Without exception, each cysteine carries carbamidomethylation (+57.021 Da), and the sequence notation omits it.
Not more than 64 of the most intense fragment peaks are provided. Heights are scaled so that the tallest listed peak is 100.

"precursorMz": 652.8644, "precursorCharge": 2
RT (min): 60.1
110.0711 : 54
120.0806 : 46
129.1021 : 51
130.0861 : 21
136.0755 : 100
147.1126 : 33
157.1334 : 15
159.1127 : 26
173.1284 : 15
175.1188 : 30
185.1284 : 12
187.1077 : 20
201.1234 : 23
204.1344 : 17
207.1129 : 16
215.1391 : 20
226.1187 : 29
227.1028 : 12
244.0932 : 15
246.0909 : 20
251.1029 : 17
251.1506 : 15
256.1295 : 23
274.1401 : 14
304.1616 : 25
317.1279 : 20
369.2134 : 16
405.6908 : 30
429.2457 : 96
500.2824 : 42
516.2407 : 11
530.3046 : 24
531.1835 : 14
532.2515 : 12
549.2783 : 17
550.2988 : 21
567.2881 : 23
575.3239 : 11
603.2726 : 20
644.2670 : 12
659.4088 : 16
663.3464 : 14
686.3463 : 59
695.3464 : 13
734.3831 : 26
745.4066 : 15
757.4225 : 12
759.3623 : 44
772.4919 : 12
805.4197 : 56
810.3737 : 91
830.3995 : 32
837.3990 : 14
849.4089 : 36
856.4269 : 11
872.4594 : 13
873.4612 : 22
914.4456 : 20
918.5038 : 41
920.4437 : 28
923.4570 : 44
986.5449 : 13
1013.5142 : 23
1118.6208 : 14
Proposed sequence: SVSIIAAYPEVR (very strong)
Mods: none
Formula: C59H97N15O18
Theoretical neutral mass: 1303.7136 Da
Precursor mass error: +0.5 ppm
Explained intensity: 25%
Precursor neutral mass: 1303.714 Da
Order not shown by the fragments: S1-V2, P9-V11
Interpreted peaks:
mz,ion
175.12,y1
500.28,y4
663.35,y5
734.38,y6
805.42,y7
918.50,y8
1118.62,y10
187.11,b2
274.14,b3
256.13,b3-H2O
369.21,b4-H2O
159.11,a2
136.08,Imm-Y

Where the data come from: The peptides come from proteins digested with trypsin. Fragmentation: HCD; instrument: Orbitrap Exploris 480.